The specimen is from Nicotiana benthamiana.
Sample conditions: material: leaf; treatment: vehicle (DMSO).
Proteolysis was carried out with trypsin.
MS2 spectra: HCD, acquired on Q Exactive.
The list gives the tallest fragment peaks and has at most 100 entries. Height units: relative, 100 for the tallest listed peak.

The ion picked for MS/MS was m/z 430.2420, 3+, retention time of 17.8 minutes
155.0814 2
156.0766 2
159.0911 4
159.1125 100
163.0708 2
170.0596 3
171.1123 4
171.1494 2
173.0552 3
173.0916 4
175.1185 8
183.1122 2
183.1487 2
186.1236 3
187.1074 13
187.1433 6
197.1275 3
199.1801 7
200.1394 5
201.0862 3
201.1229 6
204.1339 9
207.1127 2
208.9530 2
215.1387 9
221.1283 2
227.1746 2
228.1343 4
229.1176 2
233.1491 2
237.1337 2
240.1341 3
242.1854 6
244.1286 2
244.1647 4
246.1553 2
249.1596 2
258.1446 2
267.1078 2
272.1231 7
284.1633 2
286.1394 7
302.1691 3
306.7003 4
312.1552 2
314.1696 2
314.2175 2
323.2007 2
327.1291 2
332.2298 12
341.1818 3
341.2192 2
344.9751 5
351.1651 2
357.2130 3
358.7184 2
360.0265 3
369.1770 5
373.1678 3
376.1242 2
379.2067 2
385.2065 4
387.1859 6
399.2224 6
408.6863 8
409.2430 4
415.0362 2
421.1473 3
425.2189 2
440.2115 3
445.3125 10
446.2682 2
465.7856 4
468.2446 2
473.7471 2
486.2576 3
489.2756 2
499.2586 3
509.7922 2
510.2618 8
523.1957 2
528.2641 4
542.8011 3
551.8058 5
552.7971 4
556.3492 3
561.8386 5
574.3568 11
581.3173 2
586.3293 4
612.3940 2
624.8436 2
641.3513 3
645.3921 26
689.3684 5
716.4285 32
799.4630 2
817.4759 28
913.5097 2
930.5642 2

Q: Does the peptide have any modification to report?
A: No reportable modification.

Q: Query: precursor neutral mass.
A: Neutral mass = 3 × (m/z − 1.00728) = 1287.704 Da.

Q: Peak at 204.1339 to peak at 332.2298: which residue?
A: The gap equals 128.0959 and corresponds to lysine (K), which has a residue mass of 128.0950.

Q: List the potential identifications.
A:
  SVGDLTAAELKGK (prob. 99%)

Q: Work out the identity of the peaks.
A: a2 at 159.11, y7 at 716.43, y8 at 817.48, y6 at 645.39, b2 at 187.11, y3 at 332.23, y5 at 574.36, y4 at 445.31, y2 at 204.13, internal-LT at 215.14, internal-GDL at 286.14, internal-VGD at 272.12, internal-GDLT at 387.19, internal-LK at 242.19, internal-LT-CO at 187.14, internal-DL-CO at 201.12, y11^2+ at 551.81, internal-VGDL at 385.21, y8^2+ at 409.24, internal-TA at 173.09, y9^2+ at 465.79, internal-LT-H2O at 197.13, y11-H2O^2+ at 542.80, internal-GD at 173.06, internal-LTAA at 357.21, internal-AE at 201.09, y2-H2O at 186.12, y5-H2O at 556.35, y9 at 930.56, internal-TA-H2O at 155.08, internal-DL at 229.12, b3 at 244.13, y7^2+ at 358.72, y8-H2O at 799.46, y3-H2O at 314.22, y6^2+ at 323.20, internal-AEL at 314.17

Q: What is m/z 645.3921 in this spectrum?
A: m/z 645.3921: y6, the last 6 residues (AELKGK), charge 1+.

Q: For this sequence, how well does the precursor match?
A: By calculation the m/z is 430.2418, which means an error of +0.6 ppm.